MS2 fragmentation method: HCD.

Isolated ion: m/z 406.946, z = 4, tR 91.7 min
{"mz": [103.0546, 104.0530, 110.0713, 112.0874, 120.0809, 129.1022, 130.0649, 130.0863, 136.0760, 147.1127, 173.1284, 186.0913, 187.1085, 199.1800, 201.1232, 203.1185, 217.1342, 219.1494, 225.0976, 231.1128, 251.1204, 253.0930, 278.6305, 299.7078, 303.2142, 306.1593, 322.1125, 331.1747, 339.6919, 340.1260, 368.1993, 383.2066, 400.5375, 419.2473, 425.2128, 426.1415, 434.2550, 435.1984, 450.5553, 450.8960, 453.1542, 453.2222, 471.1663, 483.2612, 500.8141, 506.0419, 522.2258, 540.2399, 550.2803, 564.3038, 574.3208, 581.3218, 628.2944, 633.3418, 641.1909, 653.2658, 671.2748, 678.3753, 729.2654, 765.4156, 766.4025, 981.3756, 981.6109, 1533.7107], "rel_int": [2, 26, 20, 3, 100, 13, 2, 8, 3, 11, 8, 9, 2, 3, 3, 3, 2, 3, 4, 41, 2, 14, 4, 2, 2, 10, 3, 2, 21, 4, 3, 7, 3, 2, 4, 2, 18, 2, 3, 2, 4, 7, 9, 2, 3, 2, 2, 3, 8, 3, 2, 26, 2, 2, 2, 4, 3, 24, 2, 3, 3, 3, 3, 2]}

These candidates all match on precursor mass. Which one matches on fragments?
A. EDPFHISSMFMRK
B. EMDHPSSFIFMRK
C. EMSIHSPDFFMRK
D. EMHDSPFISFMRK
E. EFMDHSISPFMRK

E, sequence EFMDHSISPFMRK. In terms of matched b and y ions, the counts are 4 for A, 4 for B, 4 for C, 4 for D and 9 for E.

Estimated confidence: 99%
Fragment ions: 120.0809 [Imm-F], 104.0530 [Imm-M], 581.3218 [y4], 678.3753 [y5], 339.6919 [y5^2], 110.0713 [Imm-H], 434.2550 [y3], 253.0930 [int. DH], 129.1022 [y1-H2O], 147.1127 [y1], 471.1663 [int. MDHS], 130.0863 [y1-NH3], 173.1284 [int. SI-CO], 383.2066 [y6^2], 340.1260 [int. DHS], 425.2128 [int. HSIS], 225.0976 [int. HS], 322.1125 [int. DHS-H2O], 112.0874 [Imm-R-NH3], 368.1993 [y9^3], 201.1232 [int. SI], 483.2612 [y8^2], 729.2654 [b6-H2O], 303.2142 [y2], 331.1747 [y5-NH3^2]